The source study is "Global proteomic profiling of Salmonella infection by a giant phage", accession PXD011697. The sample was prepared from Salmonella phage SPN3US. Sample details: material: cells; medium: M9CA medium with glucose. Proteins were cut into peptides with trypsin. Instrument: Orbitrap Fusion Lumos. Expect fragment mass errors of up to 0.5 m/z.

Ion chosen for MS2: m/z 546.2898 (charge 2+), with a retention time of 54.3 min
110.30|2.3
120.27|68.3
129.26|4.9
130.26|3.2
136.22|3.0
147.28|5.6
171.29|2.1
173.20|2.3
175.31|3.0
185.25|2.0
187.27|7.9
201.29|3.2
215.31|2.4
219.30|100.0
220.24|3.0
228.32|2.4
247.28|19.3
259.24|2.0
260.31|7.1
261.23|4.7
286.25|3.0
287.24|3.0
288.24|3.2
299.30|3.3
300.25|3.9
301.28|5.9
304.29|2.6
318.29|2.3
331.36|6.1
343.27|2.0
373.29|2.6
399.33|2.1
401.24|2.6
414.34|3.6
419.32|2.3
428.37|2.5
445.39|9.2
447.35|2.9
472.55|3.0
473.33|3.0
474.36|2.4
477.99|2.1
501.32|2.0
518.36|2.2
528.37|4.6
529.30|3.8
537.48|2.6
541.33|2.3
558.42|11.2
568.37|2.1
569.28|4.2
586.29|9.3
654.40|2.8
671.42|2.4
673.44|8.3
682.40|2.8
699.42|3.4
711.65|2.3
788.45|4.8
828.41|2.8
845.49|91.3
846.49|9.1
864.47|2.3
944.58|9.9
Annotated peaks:
* 147.28 = y1 +K
* 260.31 = y2 +L
* 331.36 = y3 +A
* 445.39 = y4 +N
* 558.42 = y5 +I
* 673.44 = y6 +D
* 788.45 = y7 +N(+0.98)
* 845.49 = y8 +G
* 944.58 = y9 +V
* 247.28 = b2 +FV
* 304.29 = b3 +G
* 419.32 = b4 +N(+0.98)
* 129.26 = y1-H2O
* 428.37 = y4-NH3
* 286.25 = b3-H2O
* 401.24 = b4-H2O
* 219.30 = a2
* 846.49 = y8 iso1
Proposed sequence: FVGN(+0.98)DINALK
Assignment confidence: very high
Formula: C49H78N12O16
Error: -0.8 ppm
Source protein: Uncharacterized protein (SPN3US_0054, G5DEE7)
Protein positions: 211-220
Taxon: Salmonella phage
Precursor neutral mass: 1090.565 Da
Residues whose order the peaks leave open: none